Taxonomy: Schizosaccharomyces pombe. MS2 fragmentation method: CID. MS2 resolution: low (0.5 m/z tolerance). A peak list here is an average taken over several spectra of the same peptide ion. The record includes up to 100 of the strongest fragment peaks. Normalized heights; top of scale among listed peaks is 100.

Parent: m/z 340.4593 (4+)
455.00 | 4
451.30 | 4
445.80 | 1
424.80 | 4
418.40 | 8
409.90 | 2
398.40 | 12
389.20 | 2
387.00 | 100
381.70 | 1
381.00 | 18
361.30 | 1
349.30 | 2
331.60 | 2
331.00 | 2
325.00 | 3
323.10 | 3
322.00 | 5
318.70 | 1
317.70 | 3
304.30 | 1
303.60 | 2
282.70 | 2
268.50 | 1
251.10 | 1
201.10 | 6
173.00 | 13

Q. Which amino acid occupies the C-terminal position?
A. It is lysine (K).

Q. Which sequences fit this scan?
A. SLIHIPIHSITK [99%]

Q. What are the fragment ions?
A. [(387.00, "y10^3+"), (381.00, "y10-18^3+"), (173.00, "a2"), (398.40, "y7^2+"), (201.10, "b2"), (424.80, "y11^3+"), (451.30, "b4"), (455.00, "y8^2+")]

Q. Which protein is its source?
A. Probable nucleolar pre-ribosomal-associated protein 2 (urb2, Q09804), residues 754 to 765.